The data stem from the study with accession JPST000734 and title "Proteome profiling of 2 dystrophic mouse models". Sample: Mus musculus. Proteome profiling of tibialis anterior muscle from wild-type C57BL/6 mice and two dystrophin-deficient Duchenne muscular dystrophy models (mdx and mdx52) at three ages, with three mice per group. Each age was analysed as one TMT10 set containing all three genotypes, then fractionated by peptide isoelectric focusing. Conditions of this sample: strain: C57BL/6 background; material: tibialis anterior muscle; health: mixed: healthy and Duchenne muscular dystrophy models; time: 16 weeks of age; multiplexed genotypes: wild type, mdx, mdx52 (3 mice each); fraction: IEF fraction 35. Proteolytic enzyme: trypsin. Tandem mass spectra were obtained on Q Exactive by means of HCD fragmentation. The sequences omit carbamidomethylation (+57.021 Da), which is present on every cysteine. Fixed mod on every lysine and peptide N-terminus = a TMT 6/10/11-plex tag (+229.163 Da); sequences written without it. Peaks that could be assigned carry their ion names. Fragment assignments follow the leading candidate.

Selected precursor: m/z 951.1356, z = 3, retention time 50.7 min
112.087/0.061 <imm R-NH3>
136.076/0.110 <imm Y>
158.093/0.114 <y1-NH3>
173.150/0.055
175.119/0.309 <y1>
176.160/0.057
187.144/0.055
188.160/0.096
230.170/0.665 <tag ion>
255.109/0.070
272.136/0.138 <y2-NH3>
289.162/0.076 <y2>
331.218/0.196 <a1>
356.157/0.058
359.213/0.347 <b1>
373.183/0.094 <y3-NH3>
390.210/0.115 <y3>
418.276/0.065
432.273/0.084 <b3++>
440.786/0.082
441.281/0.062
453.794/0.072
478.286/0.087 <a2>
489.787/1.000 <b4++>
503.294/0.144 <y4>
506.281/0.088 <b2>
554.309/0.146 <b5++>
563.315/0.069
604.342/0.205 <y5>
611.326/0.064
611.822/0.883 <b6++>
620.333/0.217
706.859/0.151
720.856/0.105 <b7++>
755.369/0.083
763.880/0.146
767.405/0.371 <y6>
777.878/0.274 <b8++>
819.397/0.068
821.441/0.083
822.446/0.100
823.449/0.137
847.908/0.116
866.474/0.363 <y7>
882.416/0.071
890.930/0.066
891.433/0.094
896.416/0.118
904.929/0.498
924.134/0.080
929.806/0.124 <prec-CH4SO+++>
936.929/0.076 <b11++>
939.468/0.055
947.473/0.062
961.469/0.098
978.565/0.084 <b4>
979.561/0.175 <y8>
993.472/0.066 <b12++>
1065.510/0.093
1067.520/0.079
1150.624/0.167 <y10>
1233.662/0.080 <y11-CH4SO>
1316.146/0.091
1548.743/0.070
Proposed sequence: EFKDEDW[Dioxidation]NM[Oxidation]GNIVYTLTNR
How sure: strong
Mods: dioxidation on W7 and oxidation on M9; Formula: C119[13C]8H193N29[15N]2O41S; Calculated monoisotopic mass: 2850.3900 Da; Precursor mass error: -1.8 ppm; Matched intensity: 67%; Cleavages seen: 17 of 18; Measured neutral mass: 2850.385 Da; Order taken from the database: G10-N11